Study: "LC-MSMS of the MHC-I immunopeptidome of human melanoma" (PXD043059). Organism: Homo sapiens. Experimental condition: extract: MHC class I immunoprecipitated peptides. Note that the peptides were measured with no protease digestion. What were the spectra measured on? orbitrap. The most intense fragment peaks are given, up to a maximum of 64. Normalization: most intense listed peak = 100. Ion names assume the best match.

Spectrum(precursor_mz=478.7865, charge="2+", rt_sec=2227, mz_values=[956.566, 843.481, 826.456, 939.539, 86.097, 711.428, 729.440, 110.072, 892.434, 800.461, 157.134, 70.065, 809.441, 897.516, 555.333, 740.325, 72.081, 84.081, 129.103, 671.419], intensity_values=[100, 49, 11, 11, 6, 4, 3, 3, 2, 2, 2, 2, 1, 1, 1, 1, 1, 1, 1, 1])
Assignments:
671.42  y6
800.46  y7
555.33  b5
711.43  b6
956.57  precursor
72.08  imm V
86.10  imm L/I
Call: REIGVRNI, 0.90
Mods: none
Precursor error: +2.2 ppm
Share of listed intensity explained: 57%
Cleavages seen: 4 of 7
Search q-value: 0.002
Protein match: Structural maintenance of chromosomes protein 1A (SMC1A, Q14683)
Location: 782-789
Taxon: Homo sapiens
Precursor neutral mass: 955.558 Da
Order taken from the database: I3-V5, N7-I8